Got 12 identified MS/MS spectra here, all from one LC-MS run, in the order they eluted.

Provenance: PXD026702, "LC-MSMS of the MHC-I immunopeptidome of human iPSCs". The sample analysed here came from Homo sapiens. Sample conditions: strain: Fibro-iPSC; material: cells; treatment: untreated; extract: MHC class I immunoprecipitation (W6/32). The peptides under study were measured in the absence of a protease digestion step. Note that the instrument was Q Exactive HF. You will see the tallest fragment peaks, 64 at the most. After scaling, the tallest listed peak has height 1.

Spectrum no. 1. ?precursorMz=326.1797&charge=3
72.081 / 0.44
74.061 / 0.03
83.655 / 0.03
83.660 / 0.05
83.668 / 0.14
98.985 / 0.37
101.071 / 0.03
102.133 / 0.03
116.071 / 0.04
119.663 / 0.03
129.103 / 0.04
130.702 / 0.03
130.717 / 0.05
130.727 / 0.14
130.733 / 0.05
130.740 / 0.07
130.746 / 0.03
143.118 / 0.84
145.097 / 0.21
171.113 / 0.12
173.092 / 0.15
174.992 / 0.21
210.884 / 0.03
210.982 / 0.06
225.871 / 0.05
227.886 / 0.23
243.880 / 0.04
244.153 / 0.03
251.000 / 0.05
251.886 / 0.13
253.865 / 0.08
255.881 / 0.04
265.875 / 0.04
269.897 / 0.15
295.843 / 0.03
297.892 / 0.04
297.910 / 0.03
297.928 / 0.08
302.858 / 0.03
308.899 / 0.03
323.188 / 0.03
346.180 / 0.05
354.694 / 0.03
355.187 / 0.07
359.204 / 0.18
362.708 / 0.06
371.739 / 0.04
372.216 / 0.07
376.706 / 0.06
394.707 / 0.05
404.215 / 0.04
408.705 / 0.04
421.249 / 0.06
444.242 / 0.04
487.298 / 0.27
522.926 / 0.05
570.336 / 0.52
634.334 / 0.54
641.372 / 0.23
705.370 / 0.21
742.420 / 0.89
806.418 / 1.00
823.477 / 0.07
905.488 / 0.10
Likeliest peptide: AVTAM(+15.99)KSRP
Chance of being right: 99%
Modified residues: oxidation on M5
Precursor error: +0.1 ppm
Bonds covered: 6 of 8
From protein: HIG1 domain family member 2A, mitochondrial (HIGD2A, Q9BW72)
Taxon: Homo sapiens
Residues whose order the peaks leave open: T3-A4, S7-R8
Ion assignments:
| m/z | ion |
|---|---|
| 116.07 | y1 |
| 359.20 | y3 |
| 487.30 | y4 |
| 244.15 | y4 2+ |
| 634.33 | y5 |
| 806.42 | y7 |
| 905.49 | y8 |
| 171.11 | b2 |
| 570.34 | y5-CH4SO |
| 641.37 | y6-CH4SO |
| 742.42 | y7-CH4SO |
| 394.71 | y7-H2O 2+ |
| 444.24 | y8-H2O 2+ |
| 143.12 | a2 |
| 145.10 | internal TA-CO |
| 173.09 | internal TA |
| 72.08 | immonium V |
| 74.06 | immonium T |

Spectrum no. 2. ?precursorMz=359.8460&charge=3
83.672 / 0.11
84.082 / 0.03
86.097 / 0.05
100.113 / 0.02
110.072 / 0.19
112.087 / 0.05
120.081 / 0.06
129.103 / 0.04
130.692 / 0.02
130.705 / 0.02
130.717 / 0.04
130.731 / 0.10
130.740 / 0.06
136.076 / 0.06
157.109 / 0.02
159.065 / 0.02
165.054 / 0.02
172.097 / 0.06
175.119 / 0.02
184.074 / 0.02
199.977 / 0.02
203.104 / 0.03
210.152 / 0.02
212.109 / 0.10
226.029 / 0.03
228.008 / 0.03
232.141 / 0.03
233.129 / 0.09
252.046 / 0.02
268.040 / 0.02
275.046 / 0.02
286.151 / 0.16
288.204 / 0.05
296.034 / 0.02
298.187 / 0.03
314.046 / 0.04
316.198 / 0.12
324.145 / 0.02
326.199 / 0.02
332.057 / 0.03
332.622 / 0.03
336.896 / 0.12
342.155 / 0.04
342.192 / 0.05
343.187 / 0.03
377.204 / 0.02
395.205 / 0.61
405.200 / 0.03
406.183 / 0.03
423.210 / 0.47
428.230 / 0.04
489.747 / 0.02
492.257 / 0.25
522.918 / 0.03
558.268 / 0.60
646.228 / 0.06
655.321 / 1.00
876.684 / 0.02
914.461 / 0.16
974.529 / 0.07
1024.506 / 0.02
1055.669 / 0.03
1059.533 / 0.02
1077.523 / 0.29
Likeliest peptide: REHPYGRY
Chance of being right: 90%
Modified residues: none
Precursor error: +0.9 ppm
Bonds covered: 4 of 7
Residues whose order the peaks leave open: R1-E2, G6-Y8
Ion assignments:
| m/z | ion |
|---|---|
| 395.21 | y3 |
| 558.27 | y4 |
| 655.32 | y5 |
| 286.15 | b2 |
| 423.21 | b3 |
| 212.11 | b3 2+ |
| 405.20 | b3-H2O |
| 406.18 | b3-NH3 |
| 203.10 | b3-H2O 2+ |
| 1077.52 | prec |
| 110.07 | immonium H |
| 112.09 | immonium R-NH3 |
| 136.08 | immonium Y |

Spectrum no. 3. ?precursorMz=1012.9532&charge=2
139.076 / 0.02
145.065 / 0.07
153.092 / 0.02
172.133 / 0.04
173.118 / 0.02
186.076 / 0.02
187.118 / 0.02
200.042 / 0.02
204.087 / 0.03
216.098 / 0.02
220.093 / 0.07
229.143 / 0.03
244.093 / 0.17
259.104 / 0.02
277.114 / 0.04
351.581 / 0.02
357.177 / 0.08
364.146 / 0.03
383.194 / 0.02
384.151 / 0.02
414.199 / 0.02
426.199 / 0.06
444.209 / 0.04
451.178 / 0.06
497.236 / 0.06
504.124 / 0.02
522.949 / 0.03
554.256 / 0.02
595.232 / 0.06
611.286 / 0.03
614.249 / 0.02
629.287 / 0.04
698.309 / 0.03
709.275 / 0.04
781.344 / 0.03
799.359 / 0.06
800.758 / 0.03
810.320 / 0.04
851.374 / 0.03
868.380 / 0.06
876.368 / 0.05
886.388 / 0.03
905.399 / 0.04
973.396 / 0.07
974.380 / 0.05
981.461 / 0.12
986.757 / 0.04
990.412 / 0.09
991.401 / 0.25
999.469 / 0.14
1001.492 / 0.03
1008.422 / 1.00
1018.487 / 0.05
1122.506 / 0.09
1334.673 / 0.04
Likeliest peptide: DQLSAGGSTSLPTTNGSSSGSN
Chance of being right: 99%
Modified residues: none
Precursor error: -0.6 ppm
Bonds covered: 12 of 21
From protein: E3 SUMO-protein ligase PIAS1 (PIAS1, O75925)
Taxon: Homo sapiens
Residues whose order the peaks leave open: D1-Q2, A5-G7, S8-L11, P12-T13, G16-S17, S21-N22
Ion assignments:
| m/z | ion |
|---|---|
| 220.09 | y2 |
| 277.11 | y3 |
| 364.15 | y4 |
| 451.18 | y5 |
| 595.23 | y7 |
| 709.28 | y8 |
| 810.32 | y9 |
| 1008.42 | y11 |
| 244.09 | b2 |
| 357.18 | b3 |
| 444.21 | b4 |
| 629.29 | b7 |
| 259.10 | y3-H2O |
| 990.41 | y11-H2O |
| 991.40 | y11-NH3 |
| 426.20 | b4-H2O |
| 497.24 | b5-H2O |
| 554.26 | b6-H2O |
| 698.31 | b8-H2O |
| 799.36 | b9-H2O |
| 886.39 | b10-H2O |
| 999.47 | b11-H2O |
| 216.10 | a2 |
| 414.20 | internal PTTN |

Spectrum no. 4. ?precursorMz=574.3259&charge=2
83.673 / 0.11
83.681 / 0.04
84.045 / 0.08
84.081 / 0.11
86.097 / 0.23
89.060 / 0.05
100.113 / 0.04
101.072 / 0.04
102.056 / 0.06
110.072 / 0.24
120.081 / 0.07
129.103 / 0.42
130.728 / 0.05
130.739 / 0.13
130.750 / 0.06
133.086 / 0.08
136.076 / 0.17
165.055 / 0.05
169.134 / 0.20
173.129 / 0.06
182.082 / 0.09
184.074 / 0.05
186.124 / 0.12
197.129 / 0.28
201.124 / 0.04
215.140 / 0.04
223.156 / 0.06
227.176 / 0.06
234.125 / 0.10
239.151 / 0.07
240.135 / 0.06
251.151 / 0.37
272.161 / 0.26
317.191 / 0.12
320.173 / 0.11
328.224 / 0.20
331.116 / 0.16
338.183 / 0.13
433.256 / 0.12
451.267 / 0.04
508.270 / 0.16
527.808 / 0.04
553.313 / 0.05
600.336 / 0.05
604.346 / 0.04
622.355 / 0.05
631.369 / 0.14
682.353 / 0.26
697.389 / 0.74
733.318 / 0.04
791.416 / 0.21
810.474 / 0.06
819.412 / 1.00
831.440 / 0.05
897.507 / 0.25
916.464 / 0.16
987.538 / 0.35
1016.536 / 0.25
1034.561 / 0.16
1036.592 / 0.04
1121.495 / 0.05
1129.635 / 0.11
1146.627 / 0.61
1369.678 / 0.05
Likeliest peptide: IHSLPPEGKLG
Chance of being right: 99%
Modified residues: none
Precursor error: -2.1 ppm
Bonds covered: 6 of 10
From protein: Cytochrome c oxidase subunit 8A, mitochondrial (COX8A, P10176)
Taxon: Homo sapiens
Residues whose order the peaks leave open: P6-G8, K9-G11
Ion assignments:
| m/z | ion |
|---|---|
| 600.34 | y6 |
| 697.39 | y7 |
| 810.47 | y8 |
| 897.51 | y9 |
| 1034.56 | y10 |
| 251.15 | b2 |
| 338.18 | b3 |
| 451.27 | b4 |
| 831.44 | b8 |
| 320.17 | b3-H2O |
| 433.26 | b4-H2O |
| 527.81 | b10-H2O 2+ |
| 223.16 | a2 |
| 622.36 | internal PPEGKL |
| 84.05 | immonium E-H2O |
| 84.08 | immonium K-NH3 |
| 86.10 | immonium L/I |
| 102.06 | immonium E |
| 110.07 | immonium H |

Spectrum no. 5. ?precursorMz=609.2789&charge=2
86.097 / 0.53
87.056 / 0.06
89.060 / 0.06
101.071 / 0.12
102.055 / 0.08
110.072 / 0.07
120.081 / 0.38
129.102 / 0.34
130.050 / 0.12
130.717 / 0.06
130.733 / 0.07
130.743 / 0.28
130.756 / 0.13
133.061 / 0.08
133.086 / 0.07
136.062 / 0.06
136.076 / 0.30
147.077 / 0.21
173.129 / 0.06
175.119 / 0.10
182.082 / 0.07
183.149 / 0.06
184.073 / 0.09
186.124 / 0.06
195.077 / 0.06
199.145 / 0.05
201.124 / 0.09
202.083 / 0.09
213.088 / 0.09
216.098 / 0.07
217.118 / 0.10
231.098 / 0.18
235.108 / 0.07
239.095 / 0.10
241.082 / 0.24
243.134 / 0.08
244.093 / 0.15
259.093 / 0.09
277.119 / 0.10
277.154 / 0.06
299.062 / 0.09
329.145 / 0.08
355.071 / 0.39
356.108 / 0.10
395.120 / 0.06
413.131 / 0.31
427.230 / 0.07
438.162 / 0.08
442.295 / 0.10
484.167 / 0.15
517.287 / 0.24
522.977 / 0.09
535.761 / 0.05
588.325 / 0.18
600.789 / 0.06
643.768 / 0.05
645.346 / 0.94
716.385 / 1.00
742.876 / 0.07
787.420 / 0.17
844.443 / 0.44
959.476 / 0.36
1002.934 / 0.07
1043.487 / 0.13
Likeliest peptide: EEDGAAGAGWVR
Chance of being right: 99%
Modified residues: none
Precursor error: -3.3 ppm
Bonds covered: 8 of 11
From protein: Metal transporter CNNM3 (CNNM3, Q8NE01)
Taxon: Homo sapiens
Residues whose order the peaks leave open: G9-V11
Ion assignments:
| m/z | ion |
|---|---|
| 175.12 | y1 |
| 517.29 | y4 |
| 588.33 | y5 |
| 645.35 | y6 |
| 716.39 | y7 |
| 787.42 | y8 |
| 844.44 | y9 |
| 959.48 | y10 |
| 259.09 | b2 |
| 241.08 | b2-H2O |
| 356.11 | b3-H2O |
| 413.13 | b4-H2O |
| 484.17 | b5-H2O |
| 102.06 | a1 |
| 231.10 | a2 |
| 244.09 | internal DGA |

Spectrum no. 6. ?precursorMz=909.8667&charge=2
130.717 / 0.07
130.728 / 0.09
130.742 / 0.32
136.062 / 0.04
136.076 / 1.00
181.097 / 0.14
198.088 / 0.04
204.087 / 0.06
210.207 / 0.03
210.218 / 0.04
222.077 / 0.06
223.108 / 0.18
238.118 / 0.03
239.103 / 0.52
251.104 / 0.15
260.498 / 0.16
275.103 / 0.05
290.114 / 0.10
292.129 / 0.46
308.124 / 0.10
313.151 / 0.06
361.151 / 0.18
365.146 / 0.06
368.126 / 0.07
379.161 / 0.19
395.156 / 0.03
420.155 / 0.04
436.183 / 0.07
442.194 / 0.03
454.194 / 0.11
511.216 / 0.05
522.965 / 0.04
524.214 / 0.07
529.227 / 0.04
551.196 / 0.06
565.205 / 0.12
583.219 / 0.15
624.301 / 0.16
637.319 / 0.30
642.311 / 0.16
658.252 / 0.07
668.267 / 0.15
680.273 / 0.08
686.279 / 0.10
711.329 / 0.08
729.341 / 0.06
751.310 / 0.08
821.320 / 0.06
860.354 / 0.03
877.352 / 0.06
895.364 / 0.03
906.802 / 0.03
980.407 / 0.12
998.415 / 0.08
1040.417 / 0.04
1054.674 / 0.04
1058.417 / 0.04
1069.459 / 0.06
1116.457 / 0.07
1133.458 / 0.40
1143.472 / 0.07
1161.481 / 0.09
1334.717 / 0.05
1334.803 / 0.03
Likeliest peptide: YQSYGSPSQYGM(+15.99)AGSYG
Chance of being right: 90%
Modified residues: oxidation on M12
Precursor error: -0.8 ppm
Bonds covered: 7 of 16
From protein: Leukocyte receptor cluster member 8 (LENG8, Q96PV6)
Taxon: Homo sapiens
Residues whose order the peaks leave open: Y1-Q2, Y4-S6, P7-Q9, G11-M12, A13-S15, Y16-G17
Ion assignments:
| m/z | ion |
|---|---|
| 239.10 | y2 |
| 454.19 | y5 |
| 658.25 | y7 |
| 821.32 | y8 |
| 1133.46 | y11 |
| 292.13 | b2 |
| 379.16 | b3 |
| 686.28 | b6 |
| 998.42 | b9 |
| 1161.48 | b10 |
| 308.12 | y3-H2O |
| 365.15 | y4-H2O |
| 436.18 | y5-H2O |
| 583.22 | y6-H2O |
| 1069.46 | y11-CH4SO |
| 275.10 | b2-NH3 |
| 361.15 | b3-H2O |
| 524.21 | b4-H2O |
| 668.27 | b6-H2O |
| 980.41 | b9-H2O |
| 1143.47 | b10-H2O |
| 223.11 | internal SY-CO |
| 251.10 | internal SY |
| 313.15 | internal PSQ |
| 368.13 | internal YGM(+15.99) |
| 395.16 | internal SYGS |
| 680.27 | internal PSQYGM(+15.99) |
| 136.08 | immonium Y |

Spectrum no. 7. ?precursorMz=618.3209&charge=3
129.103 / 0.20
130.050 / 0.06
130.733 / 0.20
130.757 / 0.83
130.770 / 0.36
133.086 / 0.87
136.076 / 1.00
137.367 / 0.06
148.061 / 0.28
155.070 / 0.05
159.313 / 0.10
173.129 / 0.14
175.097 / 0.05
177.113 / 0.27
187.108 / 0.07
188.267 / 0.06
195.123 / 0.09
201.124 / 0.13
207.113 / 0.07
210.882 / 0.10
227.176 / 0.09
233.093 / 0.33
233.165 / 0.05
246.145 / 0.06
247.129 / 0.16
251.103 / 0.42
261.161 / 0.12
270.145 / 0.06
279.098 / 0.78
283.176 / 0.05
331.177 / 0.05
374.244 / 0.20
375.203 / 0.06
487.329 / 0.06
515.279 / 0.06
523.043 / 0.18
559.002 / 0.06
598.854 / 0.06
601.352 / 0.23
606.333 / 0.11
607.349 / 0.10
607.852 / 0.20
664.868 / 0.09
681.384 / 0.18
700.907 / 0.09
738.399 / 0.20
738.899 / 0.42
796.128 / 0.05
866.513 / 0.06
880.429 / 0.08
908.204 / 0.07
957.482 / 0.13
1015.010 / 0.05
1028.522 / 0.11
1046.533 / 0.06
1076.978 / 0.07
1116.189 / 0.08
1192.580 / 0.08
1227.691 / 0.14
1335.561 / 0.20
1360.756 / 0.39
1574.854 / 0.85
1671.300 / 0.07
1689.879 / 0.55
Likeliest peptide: YDVDFPRNLAKSVTVE
Chance of being right: 90%
Modified residues: none
Precursor error: +2.3 ppm
Bonds covered: 7 of 15
Residues whose order the peaks leave open: P6-T14
Ion assignments:
| m/z | ion |
|---|---|
| 148.06 | y1 |
| 247.13 | y2 |
| 607.35 | y11 2+ |
| 1360.76 | y12 |
| 738.40 | y13 2+ |
| 1574.85 | y14 |
| 1689.88 | y15 |
| 279.10 | b2 |
| 130.05 | y1-H2O |
| 251.10 | a2 |
| 136.08 | immonium Y |

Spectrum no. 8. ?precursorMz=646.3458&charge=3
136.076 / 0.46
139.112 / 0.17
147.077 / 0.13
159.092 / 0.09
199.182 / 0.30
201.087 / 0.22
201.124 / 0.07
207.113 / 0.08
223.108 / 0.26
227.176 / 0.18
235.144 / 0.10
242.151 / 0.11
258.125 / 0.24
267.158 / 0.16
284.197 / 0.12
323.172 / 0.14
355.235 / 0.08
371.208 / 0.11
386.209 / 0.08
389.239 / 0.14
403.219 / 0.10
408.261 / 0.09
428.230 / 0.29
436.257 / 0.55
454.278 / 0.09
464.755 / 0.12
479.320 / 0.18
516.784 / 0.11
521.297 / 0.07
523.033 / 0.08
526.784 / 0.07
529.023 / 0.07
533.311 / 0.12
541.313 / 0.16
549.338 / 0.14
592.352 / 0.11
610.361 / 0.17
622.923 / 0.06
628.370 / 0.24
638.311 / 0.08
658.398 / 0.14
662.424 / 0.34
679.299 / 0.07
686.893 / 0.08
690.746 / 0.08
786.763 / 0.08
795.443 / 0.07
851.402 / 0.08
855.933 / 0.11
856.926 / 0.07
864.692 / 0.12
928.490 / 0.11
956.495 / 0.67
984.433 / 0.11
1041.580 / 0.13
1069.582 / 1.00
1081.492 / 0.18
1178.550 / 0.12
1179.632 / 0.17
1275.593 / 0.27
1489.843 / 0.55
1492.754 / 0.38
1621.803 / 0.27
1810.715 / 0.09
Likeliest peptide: LLPPQLPPPPAHFPSEEA
Chance of being right: 90%
Modified residues: none
Precursor error: +3.2 ppm
Bonds covered: 8 of 17
From protein: Lysine-specific demethylase 4B (KDM4B, O94953)
Taxon: Homo sapiens
Residues whose order the peaks leave open: P3-Q5, P10-H12, F13-S15, E16-A18
Ion assignments:
| m/z | ion |
|---|---|
| 679.30 | y6 |
| 984.43 | y9 |
| 1081.49 | y10 |
| 1178.55 | y11 |
| 1275.59 | y12 |
| 638.31 | y12 2+ |
| 855.93 | y16 2+ |
| 227.18 | b2 |
| 549.34 | b5 |
| 662.42 | b6 |
| 795.44 | b15 2+ |
| 201.09 | y2-H2O |
| 199.18 | a2 |

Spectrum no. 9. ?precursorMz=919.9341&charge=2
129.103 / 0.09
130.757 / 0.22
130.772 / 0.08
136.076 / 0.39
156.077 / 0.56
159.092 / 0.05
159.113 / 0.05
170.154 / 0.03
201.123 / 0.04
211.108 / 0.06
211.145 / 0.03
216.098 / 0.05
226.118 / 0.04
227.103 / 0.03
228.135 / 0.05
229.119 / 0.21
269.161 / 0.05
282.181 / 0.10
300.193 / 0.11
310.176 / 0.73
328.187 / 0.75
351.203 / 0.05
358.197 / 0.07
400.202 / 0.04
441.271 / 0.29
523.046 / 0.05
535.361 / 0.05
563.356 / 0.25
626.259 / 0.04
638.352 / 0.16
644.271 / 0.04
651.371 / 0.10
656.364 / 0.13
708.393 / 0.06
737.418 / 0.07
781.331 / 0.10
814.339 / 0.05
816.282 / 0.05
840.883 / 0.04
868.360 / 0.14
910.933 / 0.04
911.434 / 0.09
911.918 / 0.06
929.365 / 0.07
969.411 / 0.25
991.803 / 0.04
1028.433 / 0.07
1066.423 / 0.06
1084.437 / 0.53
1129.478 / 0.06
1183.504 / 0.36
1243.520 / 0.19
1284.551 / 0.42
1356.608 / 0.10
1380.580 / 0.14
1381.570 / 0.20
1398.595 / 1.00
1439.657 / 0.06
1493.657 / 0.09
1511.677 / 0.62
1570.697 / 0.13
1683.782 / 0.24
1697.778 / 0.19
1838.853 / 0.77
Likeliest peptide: (+42.01)-VSVINTVDTSHEDMIH
Chance of being right: 99%
Modified residues: acetylation on the N-terminus
Precursor error: +1.1 ppm
Bonds covered: 14 of 15
From protein: Protein SEC13 homolog (SEC13, P55735)
Taxon: Homo sapiens
Residues whose order the peaks leave open: E12-D13
Ion assignments:
| m/z | ion |
|---|---|
| 156.08 | y1 |
| 269.16 | y2 |
| 400.20 | y3 |
| 644.27 | y5 |
| 781.33 | y6 |
| 868.36 | y7 |
| 969.41 | y8 |
| 1084.44 | y9 |
| 1183.50 | y10 |
| 1284.55 | y11 |
| 1398.60 | y12 |
| 1511.68 | y13 |
| 1697.78 | y15 |
| 229.12 | b2 |
| 328.19 | b3 |
| 441.27 | b4 |
| 656.36 | b6 |
| 1439.66 | b13 |
| 1570.70 | b14 |
| 1683.78 | b15 |
| 626.26 | y5-H2O |
| 1066.42 | y9-H2O |
| 1380.58 | y12-H2O |
| 1381.57 | y12-NH3 |
| 1493.66 | y13-H2O |
| 840.88 | y15-NH3 2+ |
| 211.11 | b2-H2O |
| 310.18 | b3-H2O |
| 638.35 | b6-H2O |
| 737.42 | b7-H2O |
| 201.12 | a2 |
| 300.19 | a3 |
| 910.93 | prec-H2O 2+ |
| 1838.85 | prec |
| 216.10 | internal NT |
| 228.14 | internal IN |

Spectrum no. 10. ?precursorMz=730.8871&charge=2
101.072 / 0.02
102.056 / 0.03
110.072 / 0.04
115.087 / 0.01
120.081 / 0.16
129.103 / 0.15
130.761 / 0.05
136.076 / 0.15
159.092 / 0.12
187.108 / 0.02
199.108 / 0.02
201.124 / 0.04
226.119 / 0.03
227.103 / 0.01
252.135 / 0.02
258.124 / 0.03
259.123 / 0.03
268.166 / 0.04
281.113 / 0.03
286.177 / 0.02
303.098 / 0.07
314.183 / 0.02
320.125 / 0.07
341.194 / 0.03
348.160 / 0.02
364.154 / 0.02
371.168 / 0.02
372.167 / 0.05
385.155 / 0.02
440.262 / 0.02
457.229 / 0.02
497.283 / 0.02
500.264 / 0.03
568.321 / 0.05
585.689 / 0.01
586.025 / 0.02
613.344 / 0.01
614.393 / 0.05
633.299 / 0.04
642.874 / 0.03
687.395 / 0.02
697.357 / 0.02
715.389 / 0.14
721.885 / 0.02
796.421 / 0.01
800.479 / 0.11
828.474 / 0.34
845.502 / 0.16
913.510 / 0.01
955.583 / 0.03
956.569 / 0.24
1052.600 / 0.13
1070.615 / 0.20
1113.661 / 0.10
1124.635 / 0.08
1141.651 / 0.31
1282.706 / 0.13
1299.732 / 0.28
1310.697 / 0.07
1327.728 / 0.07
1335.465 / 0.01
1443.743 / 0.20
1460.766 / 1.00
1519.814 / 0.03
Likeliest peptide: (+42.01)-AARVGAFLKNAWD
Chance of being right: 99%
Modified residues: acetylation on the N-terminus
Precursor error: +1.7 ppm
Bonds covered: 10 of 12
From protein: NADH dehydrogenase [ubiquinone] 1 alpha subcomplex subunit 3 (NDUFA3, O95167)
Taxon: Homo sapiens
Residues whose order the peaks leave open: A1-R3
Ion assignments:
| m/z | ion |
|---|---|
| 320.13 | y2 |
| 633.30 | y5 |
| 341.19 | b3 |
| 440.26 | b4 |
| 497.28 | b5 |
| 568.32 | b6 |
| 715.39 | b7 |
| 828.47 | b8 |
| 956.57 | b9 |
| 1070.62 | b10 |
| 1141.65 | b11 |
| 1327.73 | b12 |
| 1052.60 | b10-H2O |
| 1310.70 | b12-NH3 |
| 687.40 | a7 |
| 800.48 | a8 |
| 1113.66 | a11 |
| 1299.73 | a12 |
| 721.89 | prec-H2O 2+ |
| 1460.77 | prec |
| 314.18 | internal KNA |
| 372.17 | internal NAW |
| 500.26 | internal KNAW |
| 120.08 | immonium F |
| 159.09 | immonium W |

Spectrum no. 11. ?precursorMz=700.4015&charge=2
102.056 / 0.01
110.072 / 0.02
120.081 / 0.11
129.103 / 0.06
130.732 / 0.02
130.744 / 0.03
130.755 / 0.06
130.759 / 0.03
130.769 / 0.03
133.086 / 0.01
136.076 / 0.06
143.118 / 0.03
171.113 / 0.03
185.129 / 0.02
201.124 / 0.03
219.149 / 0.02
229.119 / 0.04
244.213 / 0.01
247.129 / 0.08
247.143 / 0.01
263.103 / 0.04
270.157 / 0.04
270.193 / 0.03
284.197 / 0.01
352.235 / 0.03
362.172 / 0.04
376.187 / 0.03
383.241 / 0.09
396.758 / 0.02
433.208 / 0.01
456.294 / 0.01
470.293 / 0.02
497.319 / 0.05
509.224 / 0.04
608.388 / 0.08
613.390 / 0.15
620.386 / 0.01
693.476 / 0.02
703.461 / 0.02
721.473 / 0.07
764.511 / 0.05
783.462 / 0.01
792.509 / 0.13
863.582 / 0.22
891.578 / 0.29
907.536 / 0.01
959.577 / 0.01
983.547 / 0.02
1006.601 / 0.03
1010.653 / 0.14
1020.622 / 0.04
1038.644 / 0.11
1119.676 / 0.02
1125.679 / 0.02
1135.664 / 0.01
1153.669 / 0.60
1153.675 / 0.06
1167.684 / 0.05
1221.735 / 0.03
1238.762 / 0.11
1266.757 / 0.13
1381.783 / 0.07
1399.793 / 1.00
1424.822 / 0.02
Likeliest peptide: (+42.01)-ARLPKLAVFDLD
Chance of being right: 99%
Modified residues: acetylation on the N-terminus
Precursor error: +1.0 ppm
Bonds covered: 9 of 11
From protein: Magnesium-dependent phosphatase 1 (MDP1, Q86V88)
Taxon: Homo sapiens
Residues whose order the peaks leave open: A1-R2, P4-K5
Ion assignments:
| m/z | ion |
|---|---|
| 247.13 | y2 |
| 509.22 | y4 |
| 270.16 | b2 |
| 383.24 | b3 |
| 608.39 | b5 |
| 721.47 | b6 |
| 792.51 | b7 |
| 396.76 | b7 2+ |
| 891.58 | b8 |
| 1038.64 | b9 |
| 1153.68 | b10 |
| 1266.76 | b11 |
| 229.12 | y2-H2O |
| 703.46 | b6-H2O |
| 352.24 | b6-H2O 2+ |
| 1135.66 | b10-H2O |
| 693.48 | a6 |
| 764.51 | a7 |
| 863.58 | a8 |
| 1010.65 | a9 |
| 1125.68 | a10 |
| 1238.76 | a11 |
| 1399.79 | prec |
| 284.20 | internal LAV |
| 362.17 | internal VFD |
| 376.19 | internal FDL |
| 433.21 | internal AVFD |
| 120.08 | immonium F |

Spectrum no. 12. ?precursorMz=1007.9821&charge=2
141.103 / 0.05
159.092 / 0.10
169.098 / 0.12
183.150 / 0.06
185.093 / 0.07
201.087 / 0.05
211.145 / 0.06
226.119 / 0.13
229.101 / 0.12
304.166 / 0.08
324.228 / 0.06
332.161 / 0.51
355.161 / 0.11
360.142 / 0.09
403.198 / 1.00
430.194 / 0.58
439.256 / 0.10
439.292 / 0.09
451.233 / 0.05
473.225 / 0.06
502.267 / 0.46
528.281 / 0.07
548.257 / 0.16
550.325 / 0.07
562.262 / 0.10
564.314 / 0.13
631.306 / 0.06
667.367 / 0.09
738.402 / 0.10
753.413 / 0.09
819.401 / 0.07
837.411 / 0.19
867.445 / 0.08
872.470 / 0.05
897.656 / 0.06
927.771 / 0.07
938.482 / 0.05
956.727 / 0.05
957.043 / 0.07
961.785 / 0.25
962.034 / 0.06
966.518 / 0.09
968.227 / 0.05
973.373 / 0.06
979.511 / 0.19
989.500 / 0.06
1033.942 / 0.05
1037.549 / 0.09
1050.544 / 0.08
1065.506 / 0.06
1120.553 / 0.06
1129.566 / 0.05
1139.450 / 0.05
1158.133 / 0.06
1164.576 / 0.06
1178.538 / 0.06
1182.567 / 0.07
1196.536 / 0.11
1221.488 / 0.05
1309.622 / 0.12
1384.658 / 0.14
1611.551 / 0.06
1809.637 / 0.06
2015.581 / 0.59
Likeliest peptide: (+42.01)-AAFAVEPQGPALGSEPMMLG
Chance of being right: 90%
Modified residues: acetylation on the N-terminus
Precursor error: -2.2 ppm
Bonds covered: 6 of 19
From protein: Nucleoporin NUP35 (NUP35, Q8NFH5)
Taxon: Homo sapiens
Residues whose order the peaks leave open: A1-A2, P7-E15, P16-G20
Ion assignments:
| m/z | ion |
|---|---|
| 548.26 | y5 |
| 1384.66 | y14 |
| 185.09 | b2 |
| 332.16 | b3 |
| 403.20 | b4 |
| 502.27 | b5 |
| 631.31 | b6 |
| 304.17 | a3 |
| 226.12 | internal GPA |
| 355.16 | internal EPQ |
| 360.14 | internal PMM |
| 451.23 | internal PQGPA |
| 473.23 | internal PMML |
| 564.31 | internal PQGPAL |